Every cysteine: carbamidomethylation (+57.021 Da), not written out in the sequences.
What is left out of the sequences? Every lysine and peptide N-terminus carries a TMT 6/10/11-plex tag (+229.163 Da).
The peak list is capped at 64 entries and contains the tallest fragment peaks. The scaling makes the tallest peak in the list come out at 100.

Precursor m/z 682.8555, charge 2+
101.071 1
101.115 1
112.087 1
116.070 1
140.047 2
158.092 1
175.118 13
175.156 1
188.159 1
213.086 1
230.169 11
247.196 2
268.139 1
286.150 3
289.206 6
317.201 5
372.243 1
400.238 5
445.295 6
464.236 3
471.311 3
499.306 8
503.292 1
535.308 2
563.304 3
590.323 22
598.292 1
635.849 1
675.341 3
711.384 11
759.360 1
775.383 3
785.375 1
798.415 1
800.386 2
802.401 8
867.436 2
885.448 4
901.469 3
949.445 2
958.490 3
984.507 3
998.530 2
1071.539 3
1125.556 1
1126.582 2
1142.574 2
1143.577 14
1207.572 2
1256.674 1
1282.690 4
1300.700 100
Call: SM(ox)VPDSSLQR - 0.99
Calculated monoisotopic mass: 1363.6969 Da | Matched intensity: 44% | Bonds covered: 7 of 9 | Protein's organism: Nematostella vectensis
Identified fragments:
590.323,y5
175.118,y1
711.384,b5-CH4SO
230.169,intact tag
499.306,b3-CH4SO
802.401,y7
289.206,a1
400.238,b2-CH4SO
317.201,b1
885.448,b7-CH4SO
286.150,y2-NH3
984.507,y9-CH4SO
563.304,b3
775.383,b5
464.236,b2
901.469,y8
998.530,b8-CH4SO
1126.582,b9-CH4SO
949.445,b7
535.308,a3
112.087,R-NH3 immonium
101.071,Q immonium
158.092,y1-NH3
798.415,b6-CH4SO
503.292,y4
785.375,y7-NH3

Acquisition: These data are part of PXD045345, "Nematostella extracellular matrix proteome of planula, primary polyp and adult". Origin (species): Nematostella vectensis. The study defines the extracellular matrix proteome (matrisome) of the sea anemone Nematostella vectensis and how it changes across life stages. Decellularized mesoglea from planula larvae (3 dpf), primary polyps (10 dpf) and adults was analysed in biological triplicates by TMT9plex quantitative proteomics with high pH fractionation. Conditions of this sample: material: decellularized mesoglea (extracellular matrix). The protease here was trypsin. Instrument = Q Exactive.